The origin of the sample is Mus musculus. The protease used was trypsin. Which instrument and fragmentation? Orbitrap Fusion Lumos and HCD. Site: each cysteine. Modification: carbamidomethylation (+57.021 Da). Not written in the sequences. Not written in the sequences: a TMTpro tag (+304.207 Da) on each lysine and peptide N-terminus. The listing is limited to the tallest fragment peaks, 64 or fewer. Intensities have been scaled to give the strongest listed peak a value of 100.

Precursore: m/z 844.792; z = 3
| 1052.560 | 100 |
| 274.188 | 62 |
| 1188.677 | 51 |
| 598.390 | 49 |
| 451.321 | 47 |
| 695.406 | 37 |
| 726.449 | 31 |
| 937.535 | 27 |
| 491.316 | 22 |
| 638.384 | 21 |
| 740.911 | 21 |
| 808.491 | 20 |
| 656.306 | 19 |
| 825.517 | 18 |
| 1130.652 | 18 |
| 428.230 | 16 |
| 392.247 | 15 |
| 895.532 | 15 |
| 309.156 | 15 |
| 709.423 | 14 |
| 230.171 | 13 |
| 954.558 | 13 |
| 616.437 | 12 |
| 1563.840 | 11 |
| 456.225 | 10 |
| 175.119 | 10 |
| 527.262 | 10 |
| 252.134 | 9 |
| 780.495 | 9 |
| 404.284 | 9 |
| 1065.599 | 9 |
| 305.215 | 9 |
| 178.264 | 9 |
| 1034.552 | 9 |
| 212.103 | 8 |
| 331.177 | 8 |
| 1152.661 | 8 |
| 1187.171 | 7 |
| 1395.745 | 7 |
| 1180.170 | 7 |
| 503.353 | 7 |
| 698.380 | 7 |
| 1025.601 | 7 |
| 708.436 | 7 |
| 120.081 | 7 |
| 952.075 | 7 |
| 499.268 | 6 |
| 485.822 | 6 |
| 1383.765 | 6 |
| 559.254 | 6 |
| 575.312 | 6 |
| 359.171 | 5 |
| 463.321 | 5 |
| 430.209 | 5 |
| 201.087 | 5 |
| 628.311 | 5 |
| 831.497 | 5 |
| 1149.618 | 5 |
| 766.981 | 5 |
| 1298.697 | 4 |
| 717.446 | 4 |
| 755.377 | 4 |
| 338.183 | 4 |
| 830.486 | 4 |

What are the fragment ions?
b(7) at 1052.560, y(2) at 598.390, y(1) at 451.321, b(4) at 695.406, y(3) at 726.449, b(6) at 937.535, b(2) at 491.316, b(3) at 638.384, y(11)^2 at 740.911, b(5) at 808.491, y(4) at 825.517, b(1) at 392.247, int. PPGG at 309.156, y(3)-NH3 at 709.423, y(5) at 954.558, int. PPGGF at 456.225, int. PPGGFA at 527.262, int. PPG at 252.134, a(5) at 780.495, whole tag at 305.215, b(7)-H2O at 1034.552, int. PGG at 212.103, y(6) at 1025.601, y(3)-H2O at 708.436, imm F at 120.081, y(10) at 1383.765, int. PGGFAE at 559.254, int. PGGF at 359.171, a(2) at 463.321, int. PGGFA at 430.209, int. AE at 201.087, b(8) at 1149.618

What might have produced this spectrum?
* SVFGLEDPPGGFAEVQFK	0.99

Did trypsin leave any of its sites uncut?
Zero missed sites.